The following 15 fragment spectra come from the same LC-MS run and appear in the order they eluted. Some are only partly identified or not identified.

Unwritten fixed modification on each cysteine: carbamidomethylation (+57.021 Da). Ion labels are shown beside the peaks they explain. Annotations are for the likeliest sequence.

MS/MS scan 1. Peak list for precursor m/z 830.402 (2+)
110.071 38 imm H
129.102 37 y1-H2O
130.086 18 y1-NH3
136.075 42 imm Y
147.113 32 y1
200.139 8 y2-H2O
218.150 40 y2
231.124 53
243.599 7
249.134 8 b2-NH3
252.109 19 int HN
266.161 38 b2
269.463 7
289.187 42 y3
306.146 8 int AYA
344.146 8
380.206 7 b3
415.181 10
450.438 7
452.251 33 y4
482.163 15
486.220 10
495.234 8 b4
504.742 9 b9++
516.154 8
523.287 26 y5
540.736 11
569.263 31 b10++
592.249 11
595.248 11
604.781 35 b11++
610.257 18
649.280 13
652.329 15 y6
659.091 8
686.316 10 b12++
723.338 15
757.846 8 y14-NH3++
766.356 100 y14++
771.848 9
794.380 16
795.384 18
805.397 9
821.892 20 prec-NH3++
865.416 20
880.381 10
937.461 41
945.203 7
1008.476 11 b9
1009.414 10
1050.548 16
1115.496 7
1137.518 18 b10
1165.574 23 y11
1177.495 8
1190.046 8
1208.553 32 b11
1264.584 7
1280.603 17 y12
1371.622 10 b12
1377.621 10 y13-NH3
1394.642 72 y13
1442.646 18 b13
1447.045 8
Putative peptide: KHNDEIAAQ(+0.98)EAYAAK
Chance of being right: 0.95
Other candidates: none
Modifications: deamidation on Q9; Molecular formula: C71H110N20O26; Matched intensity: 67%; Precursor neutral mass: 1658.789 Da

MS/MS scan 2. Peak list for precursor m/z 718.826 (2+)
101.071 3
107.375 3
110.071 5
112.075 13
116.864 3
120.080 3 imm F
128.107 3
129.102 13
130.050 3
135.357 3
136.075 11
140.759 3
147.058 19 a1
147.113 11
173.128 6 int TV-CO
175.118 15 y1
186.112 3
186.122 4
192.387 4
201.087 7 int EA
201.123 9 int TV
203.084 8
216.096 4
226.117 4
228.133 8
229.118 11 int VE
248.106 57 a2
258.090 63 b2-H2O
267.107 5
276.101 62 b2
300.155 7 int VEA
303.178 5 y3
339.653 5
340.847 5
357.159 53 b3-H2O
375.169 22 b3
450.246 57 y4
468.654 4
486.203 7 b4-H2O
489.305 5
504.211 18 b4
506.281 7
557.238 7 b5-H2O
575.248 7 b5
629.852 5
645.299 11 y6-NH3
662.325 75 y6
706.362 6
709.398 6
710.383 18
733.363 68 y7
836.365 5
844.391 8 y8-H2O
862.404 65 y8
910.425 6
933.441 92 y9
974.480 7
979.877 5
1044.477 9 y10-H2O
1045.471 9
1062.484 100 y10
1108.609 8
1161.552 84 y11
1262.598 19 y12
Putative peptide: (+43.01)-MTVEAEAPDFGAR
Chance of being right: 0.75
Other candidates: none
Precursor neutral mass: 1435.637 Da

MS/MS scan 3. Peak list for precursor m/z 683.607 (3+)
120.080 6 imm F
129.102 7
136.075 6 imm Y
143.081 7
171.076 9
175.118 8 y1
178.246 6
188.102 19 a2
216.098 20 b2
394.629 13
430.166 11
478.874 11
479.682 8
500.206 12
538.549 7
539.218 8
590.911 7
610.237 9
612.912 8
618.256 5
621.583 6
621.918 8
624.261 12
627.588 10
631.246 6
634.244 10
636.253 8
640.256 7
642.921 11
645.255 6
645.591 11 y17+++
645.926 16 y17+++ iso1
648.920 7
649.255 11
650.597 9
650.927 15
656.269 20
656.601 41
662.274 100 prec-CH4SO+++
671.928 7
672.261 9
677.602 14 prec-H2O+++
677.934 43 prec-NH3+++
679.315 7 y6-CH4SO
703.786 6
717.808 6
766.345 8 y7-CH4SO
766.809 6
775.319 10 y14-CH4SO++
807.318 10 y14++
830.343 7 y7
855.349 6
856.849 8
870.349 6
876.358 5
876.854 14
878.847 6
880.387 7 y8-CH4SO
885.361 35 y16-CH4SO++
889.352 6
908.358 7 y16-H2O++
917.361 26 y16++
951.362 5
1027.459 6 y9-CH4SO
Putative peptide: NTGYDAQVAFNSGNSM(+15.99)YR with a calcium ion in place of two protons (+37.947 Da) (unlocalised)
Chance of being right: 0.25
Other candidates: none
Precursor neutral mass: 2047.799 Da

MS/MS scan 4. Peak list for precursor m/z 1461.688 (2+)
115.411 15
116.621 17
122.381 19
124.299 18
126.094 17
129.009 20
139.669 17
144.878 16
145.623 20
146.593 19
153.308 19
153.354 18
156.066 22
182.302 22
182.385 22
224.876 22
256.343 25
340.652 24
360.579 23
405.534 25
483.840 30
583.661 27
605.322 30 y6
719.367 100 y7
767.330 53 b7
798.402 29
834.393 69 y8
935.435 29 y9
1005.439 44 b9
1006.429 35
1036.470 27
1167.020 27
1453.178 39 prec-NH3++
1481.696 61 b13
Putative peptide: NTADHEVHTTVYLIYETTN(+0.98)NAGQTTK
Chance of being right: 0.85
Other candidates: NTADHEVHTTVYLIYETTNN(+0.98)AGQTTK - 0.05
Same sequence; the site is what is uncertain.
Modifications: deamidation on N19; Molecular formula: C125H192N34O47; Matched intensity: 43%; Precursor neutral mass: 2921.361 Da

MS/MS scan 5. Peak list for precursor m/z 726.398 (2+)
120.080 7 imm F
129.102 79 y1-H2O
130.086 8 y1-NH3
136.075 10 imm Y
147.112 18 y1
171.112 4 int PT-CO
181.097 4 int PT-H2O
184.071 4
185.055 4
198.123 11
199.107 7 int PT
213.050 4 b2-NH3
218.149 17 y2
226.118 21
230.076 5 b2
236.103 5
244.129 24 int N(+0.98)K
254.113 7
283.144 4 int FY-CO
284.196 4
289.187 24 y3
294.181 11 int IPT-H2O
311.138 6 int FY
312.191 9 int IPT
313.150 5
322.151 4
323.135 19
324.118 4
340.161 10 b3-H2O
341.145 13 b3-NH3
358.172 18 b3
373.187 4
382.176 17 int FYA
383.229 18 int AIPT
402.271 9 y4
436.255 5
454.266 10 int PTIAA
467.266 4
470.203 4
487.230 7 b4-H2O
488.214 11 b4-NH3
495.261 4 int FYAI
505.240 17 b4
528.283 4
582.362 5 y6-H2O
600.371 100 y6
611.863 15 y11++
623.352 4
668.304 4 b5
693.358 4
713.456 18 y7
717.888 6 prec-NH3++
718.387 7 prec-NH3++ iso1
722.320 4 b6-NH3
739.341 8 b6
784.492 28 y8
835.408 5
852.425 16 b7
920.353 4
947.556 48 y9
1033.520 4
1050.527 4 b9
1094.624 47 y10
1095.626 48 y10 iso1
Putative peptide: NN(+0.98)KFYAIPTIAAK
Chance of being right: 0.75
Other candidates: N(+0.98)NKFYAIPTIAAK - 0.20
Same sequence; the site is what is uncertain.
Precursor neutral mass: 1450.781 Da

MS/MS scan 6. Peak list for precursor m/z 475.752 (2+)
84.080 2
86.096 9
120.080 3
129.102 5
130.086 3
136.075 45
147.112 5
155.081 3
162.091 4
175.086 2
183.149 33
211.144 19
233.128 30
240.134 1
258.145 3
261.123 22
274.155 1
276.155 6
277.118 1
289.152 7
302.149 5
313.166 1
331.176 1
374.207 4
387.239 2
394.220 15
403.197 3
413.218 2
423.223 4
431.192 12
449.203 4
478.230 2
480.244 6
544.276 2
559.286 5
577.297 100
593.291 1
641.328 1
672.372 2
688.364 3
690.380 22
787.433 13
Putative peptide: unidentified
Precursor neutral mass: 949.489 Da

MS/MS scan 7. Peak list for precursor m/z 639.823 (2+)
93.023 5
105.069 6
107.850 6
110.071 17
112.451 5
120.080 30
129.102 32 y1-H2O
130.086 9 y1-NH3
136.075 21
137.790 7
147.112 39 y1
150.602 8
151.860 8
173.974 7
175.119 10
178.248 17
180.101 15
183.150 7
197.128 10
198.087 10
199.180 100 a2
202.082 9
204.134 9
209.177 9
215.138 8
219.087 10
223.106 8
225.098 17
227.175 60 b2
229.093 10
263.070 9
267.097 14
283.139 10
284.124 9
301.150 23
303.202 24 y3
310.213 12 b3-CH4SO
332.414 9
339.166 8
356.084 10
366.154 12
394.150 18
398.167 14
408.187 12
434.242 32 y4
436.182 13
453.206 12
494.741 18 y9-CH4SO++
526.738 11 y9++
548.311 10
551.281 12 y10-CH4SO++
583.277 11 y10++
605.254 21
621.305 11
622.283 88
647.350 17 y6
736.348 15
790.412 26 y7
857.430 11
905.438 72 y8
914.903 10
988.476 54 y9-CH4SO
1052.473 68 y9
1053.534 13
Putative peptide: LLM(+15.99)DE(+14.02)NVMGVK
Chance of being right: 0.90
Other candidates: none
Modifications: oxidation on M3 and methylation on E5; Molecular formula: C54H95N13O18S2; Matched intensity: 49%; Precursor neutral mass: 1277.631 Da

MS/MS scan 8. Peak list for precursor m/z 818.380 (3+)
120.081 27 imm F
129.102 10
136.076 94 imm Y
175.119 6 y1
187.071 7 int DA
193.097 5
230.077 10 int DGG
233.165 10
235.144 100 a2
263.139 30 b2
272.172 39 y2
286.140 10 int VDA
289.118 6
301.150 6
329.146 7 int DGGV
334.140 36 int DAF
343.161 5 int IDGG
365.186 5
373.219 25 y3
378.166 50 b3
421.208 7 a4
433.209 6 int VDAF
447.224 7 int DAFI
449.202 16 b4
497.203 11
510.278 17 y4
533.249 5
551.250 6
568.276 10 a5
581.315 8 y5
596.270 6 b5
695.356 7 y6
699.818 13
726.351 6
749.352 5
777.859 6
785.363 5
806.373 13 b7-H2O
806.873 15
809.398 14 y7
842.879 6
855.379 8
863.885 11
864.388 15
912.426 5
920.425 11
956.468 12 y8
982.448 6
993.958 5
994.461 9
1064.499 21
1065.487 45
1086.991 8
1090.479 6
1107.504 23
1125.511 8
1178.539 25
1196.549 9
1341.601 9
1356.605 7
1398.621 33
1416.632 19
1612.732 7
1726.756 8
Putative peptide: YVDAFIDGGVGYTHFNNAHTPR with an M+2 precursor
Chance of being right: 0.75
Other candidates: YVDAFIDGGVGYTHFN(+0.98)NAHTPR with an M+1 precursor - 0.15
The extra dalton could be deamidation or an isotope peak.
Precursor neutral mass: 2452.118 Da (M+2 peak)

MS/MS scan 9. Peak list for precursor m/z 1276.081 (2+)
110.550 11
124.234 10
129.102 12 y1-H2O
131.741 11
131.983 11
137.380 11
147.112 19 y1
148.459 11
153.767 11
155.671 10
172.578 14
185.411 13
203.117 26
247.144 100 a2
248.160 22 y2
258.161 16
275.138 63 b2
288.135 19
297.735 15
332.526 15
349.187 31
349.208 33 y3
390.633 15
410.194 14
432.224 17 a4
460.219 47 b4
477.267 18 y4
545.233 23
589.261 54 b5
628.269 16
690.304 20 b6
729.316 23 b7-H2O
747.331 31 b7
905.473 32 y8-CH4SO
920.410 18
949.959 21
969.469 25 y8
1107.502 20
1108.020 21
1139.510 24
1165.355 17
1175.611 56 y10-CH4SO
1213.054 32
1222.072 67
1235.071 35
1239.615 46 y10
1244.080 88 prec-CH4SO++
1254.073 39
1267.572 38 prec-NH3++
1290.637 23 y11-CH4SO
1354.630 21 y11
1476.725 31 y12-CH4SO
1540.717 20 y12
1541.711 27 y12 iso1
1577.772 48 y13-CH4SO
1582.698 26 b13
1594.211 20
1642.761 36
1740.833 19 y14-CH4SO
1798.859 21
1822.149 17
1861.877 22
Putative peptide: (+26.02)-TFGQETGYTWDNRPM(+15.99)FTQTTK
Chance of being right: 0.85
Other candidates: none
Modifications: an acetaldehyde adduct on the N-terminus and oxidation on M15; Matched intensity: 57%; Precursor neutral mass: 2550.147 Da

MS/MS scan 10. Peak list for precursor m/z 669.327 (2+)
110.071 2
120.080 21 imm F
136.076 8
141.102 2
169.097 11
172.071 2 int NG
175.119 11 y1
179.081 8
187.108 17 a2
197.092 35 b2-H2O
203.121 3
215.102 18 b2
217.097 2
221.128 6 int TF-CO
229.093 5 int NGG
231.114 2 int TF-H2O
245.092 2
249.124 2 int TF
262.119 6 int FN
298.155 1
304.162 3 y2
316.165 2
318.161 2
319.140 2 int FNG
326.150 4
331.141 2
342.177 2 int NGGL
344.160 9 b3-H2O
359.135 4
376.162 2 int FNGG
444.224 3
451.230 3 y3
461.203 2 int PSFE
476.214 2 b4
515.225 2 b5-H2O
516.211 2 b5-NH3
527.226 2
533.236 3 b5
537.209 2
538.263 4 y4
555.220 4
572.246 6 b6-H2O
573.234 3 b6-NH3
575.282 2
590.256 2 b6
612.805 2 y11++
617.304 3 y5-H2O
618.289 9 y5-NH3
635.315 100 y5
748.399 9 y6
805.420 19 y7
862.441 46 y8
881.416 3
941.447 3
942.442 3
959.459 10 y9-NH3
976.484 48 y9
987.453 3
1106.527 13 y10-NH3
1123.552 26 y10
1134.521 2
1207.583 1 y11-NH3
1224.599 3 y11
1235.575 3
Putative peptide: (+42.01)-ATFNGGLPSFER
Chance of being right: 0.70
Other candidates: none
Precursor neutral mass: 1336.639 Da

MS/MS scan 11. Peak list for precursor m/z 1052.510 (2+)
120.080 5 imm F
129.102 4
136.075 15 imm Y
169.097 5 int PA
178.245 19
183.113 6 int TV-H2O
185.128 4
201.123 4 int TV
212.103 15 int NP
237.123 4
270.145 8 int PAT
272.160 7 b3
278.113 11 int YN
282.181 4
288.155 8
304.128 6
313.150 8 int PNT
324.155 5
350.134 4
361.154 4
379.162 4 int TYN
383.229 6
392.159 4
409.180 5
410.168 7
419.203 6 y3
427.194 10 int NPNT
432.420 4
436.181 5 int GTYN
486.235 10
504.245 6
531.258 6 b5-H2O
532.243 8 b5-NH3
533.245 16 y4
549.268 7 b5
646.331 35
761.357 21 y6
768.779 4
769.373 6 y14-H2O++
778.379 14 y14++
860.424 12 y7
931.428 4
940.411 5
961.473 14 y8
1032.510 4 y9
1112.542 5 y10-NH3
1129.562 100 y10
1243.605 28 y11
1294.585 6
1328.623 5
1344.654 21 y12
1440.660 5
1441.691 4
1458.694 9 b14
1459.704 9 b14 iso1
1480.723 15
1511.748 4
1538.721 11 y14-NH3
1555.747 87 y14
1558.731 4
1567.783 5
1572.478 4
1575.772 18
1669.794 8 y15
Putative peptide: IGTYNPNTNPATVDLNFD(-18.01)R
Chance of being right: 0.85
Other candidates: none
Modifications: dehydration on D18; Molecular formula: C92H138N26O31; Matched intensity: 69%; Species: Prevotella intermedia; Precursor neutral mass: 2103.005 Da

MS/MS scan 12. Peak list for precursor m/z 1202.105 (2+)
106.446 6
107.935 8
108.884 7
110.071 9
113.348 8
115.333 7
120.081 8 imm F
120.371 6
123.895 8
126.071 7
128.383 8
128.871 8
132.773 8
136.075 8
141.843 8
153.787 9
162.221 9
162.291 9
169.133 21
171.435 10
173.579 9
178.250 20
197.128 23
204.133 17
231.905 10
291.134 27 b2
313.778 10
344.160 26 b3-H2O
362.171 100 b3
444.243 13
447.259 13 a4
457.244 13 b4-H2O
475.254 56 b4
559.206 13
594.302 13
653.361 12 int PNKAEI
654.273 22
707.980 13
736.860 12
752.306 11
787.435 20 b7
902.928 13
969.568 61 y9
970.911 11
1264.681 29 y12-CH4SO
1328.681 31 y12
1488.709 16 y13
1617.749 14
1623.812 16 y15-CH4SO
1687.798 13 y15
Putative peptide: (+42.01)-TFAIIQAQCPM(+15.99)DPNKAEIAVK
Chance of being right: 0.35
Other candidates: none
Precursor neutral mass: 2402.195 Da

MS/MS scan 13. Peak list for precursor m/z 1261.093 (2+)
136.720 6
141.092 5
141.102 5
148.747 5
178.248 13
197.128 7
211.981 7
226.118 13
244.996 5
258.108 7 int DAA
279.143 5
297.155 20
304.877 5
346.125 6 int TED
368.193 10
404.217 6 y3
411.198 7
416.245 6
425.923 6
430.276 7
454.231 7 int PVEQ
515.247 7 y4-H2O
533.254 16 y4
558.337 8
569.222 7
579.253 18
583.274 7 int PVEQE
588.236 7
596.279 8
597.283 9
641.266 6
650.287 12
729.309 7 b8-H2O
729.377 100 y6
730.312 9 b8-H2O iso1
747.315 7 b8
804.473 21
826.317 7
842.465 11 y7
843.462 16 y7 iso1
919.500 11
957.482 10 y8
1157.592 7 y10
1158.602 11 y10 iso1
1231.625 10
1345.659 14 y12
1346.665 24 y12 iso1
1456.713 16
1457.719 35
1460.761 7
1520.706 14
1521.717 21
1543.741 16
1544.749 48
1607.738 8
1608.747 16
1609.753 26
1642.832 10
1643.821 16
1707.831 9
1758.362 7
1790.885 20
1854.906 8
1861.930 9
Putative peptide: TGTTEDAADAEIGMTVDIPVEQEK with an M+1 precursor
Chance of being right: 0.90
Other candidates: none
Modifications: none; Molecular formula: C104H170N26O44S; Matched intensity: 33%; Precursor neutral mass: 2520.171 Da (M+1 peak)

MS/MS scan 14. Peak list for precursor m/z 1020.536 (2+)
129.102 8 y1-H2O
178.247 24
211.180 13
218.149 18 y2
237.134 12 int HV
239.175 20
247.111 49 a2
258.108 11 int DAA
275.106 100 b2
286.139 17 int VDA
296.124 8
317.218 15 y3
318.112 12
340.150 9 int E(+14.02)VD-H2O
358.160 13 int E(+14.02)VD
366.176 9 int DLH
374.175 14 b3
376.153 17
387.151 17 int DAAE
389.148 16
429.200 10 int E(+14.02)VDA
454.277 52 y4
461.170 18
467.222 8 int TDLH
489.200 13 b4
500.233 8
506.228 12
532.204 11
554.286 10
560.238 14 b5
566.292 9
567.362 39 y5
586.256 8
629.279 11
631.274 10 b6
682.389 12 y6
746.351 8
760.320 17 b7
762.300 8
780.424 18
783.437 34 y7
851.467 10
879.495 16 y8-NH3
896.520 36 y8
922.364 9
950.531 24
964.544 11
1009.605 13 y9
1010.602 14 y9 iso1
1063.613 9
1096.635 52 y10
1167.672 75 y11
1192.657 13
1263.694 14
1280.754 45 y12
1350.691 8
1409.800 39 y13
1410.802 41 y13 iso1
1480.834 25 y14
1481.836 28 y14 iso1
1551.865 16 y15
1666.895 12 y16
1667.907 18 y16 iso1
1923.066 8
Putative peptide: ME(+14.02)VDAAELASLLTDLHVAK
Chance of being right: 0.90
Other candidates: none
Modifications: methylation on E2; Molecular formula: C89H150N22O30S; Matched intensity: 74%; Species: Prevotella intermedia; Precursor neutral mass: 2039.057 Da

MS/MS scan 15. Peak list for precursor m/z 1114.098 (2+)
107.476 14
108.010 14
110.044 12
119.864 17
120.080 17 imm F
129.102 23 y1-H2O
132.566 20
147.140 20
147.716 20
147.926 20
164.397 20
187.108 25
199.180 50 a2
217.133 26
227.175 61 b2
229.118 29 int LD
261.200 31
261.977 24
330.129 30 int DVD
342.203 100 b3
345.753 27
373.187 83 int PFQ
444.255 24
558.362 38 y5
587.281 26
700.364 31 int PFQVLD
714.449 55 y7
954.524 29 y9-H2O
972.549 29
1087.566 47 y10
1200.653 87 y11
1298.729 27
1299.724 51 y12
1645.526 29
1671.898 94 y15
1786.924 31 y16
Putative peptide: ILDVDPFQVLDQ(+0.98)EGVGQLIK
Chance of being right: 0.95
Other candidates: none
Modifications: deamidation on Q12; Molecular formula: C101H163N23O33; Matched intensity: 67%; Precursor neutral mass: 2226.181 Da

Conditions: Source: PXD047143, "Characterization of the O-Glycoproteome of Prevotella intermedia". Organism(s): Prevotella intermedia ATCC 25611 = DSM 20706. Sample details: strain: ATCC 25611. Proteins were digested with trypsin. Instrument used: Orbitrap Fusion Lumos.